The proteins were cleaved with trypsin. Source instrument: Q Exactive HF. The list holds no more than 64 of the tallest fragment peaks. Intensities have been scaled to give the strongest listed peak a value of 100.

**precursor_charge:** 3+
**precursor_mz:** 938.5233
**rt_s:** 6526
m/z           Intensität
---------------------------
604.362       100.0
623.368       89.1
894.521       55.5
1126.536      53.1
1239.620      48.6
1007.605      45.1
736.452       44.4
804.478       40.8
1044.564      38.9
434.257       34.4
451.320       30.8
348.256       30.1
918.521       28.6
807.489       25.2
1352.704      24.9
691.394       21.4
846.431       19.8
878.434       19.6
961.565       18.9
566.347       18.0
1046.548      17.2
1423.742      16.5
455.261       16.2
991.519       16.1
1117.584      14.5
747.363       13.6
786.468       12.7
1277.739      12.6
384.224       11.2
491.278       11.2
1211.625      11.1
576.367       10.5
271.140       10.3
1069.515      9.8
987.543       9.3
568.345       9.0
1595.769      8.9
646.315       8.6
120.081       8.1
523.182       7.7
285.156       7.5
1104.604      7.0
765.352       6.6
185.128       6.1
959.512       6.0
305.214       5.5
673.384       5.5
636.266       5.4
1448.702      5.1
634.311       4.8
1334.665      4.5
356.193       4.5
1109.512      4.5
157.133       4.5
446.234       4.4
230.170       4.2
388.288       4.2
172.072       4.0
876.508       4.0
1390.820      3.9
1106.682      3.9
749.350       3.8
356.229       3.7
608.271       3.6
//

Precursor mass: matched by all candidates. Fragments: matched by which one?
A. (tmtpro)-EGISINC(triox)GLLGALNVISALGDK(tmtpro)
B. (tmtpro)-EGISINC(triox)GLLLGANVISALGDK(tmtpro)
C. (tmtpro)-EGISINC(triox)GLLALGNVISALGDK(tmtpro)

C, which is (tmtpro)-EGISINC(triox)GLLALGNVISALGDK(tmtpro).

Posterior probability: 0.90
Fragment assignments:
604.362: b3
623.368: y3
894.521: y6
1126.536: b8
1239.620: b9
1007.605: y7
736.452: y4
804.478: b5
434.257: b1
451.320: y1
918.521: b6
807.489: y5
1352.704: b10
691.394: b4
566.347: y2
1423.742: b11
786.468: b5-H2O
1277.739: y10
384.224: int(LGNV)
491.278: b2
1211.625: a9
576.367: a3
271.140: int(GNV)
1069.515: b7
285.156: int(LGN)
185.128: int(LA)
305.214: tag ion
673.384: b4-H2O
356.193: int(ALGN)
1109.512: b8-NH3
157.133: int(LA-CO)
172.072: int(GN)
876.508: y6-H2O
1390.820: y11
1106.682: y8